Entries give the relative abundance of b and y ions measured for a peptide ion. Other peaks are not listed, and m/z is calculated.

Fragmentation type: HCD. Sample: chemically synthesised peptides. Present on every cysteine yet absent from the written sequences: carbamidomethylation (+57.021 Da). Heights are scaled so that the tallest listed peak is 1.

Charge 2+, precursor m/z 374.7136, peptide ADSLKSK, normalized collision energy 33
147.113=0.31 <y1>, 187.071=0.64 <b2>, 234.145=0.72 <y2>, 238.166=0.03 <y4++>,
258.145=0.02 <b5++>, 274.103=0.17 <b3>, 281.682=0.29 <y5++>, 339.195=0.23 <y6++>,
362.240=0.81 <y3>, 387.187=0.01 <b4>, 475.324=0.36 <y4>, 562.356=1.00 <y5>,
602.314=0.04 <b6>, 677.383=0.68 <y6>

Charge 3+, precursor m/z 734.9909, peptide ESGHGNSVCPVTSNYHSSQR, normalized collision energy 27
307.654=0.38 <y5++>, 411.162=0.33 <b4>, 446.207=0.21 <y7++>, 464.683=0.21 <b9++>,
477.242=0.54 <y4>, 489.723=0.29 <y8++>, 540.247=0.42 <y9++>, 614.300=0.71 <y5>,
638.307=0.92 <y11++>, 718.323=0.62 <y12++>, 768.327=0.54 <b8>, 891.407=0.33 <y7>,
896.905=0.33 <y16++>, 928.358=0.83 <b9>, 978.439=0.58 <y8>, 1079.486=1.00 <y9>,
1124.479=0.21 <b11>, 1178.555=0.21 <y10>, 1275.608=0.62 <y11>, 1435.638=0.21 <y12>

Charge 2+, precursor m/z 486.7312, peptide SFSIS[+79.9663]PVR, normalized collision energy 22
175.119=0.05 <y1>, 235.108=0.41 <b2>, 322.140=0.11 <b3>, 326.165=0.03 <y5++>,
369.681=0.21 <y6++>, 371.240=0.09 <y3>, 443.215=0.11 <y7++>, 538.238=0.21 <y4>,
651.323=0.14 <y5>, 738.355=1.00 <y6>

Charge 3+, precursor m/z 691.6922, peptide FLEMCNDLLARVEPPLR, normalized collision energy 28
175.119=0.02 <y1>, 261.160=0.24 <b2>, 390.202=0.12 <b3>, 469.283=0.04 <y8++>,
482.309=0.12 <y4>, 521.243=0.01 <b4>, 525.825=0.04 <y9++>, 582.367=0.07 <y10++>,
639.880=0.04 <y11++>, 696.902=0.13 <y12++>, 776.917=0.35 <y13++>, 842.437=0.52 <y14++>,
906.958=1.00 <y15++>, 963.500=0.09 <y16++>

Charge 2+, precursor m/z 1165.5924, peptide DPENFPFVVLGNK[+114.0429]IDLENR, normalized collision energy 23
175.119=0.06 <y1>, 213.087=0.01 <b2>, 289.162=0.13 <y2>, 342.130=0.04 <b3>,
418.204=0.11 <y3>, 456.173=0.17 <b4>, 531.289=0.19 <y4>, 603.241=0.74 <b5>,
646.315=0.23 <y5>, 700.294=0.03 <b6>, 759.400=0.10 <y6>, 847.362=0.08 <b7>,
864.476=0.26 <y14++>, 938.010=0.15 <y15++>, 946.430=0.25 <b8>, 995.031=0.15 <y16++>,
1001.537=0.06 <y7>, 1045.499=0.26 <b9>, 1059.553=0.18 <y17++>, 1108.079=1.00 <y18++>,
1115.580=0.09 <y8>, 1158.583=0.25 <b10>, 1172.602=0.45 <y9>, 1285.686=0.37 <y10>,
1329.647=0.02 <b12>, 1384.754=0.25 <y11>, 1483.823=0.05 <y12>, 1571.785=0.02 <b13>,
1684.869=0.06 <b14>, 1727.944=0.32 <y14>, 1799.896=0.03 <b15>, 1875.012=0.03 <y15>

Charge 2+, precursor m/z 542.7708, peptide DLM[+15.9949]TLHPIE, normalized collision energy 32
148.060=0.34 <y1>, 229.118=0.66 <b2>, 261.145=0.10 <y2>, 358.197=0.97 <y3>,
376.154=0.28 <b3>, 428.715=0.10 <y7++>, 485.257=0.03 <y8++>, 495.256=0.48 <y4>,
608.340=0.21 <y5>, 709.388=0.86 <y6>, 727.344=0.14 <b6>, 856.423=1.00 <y7>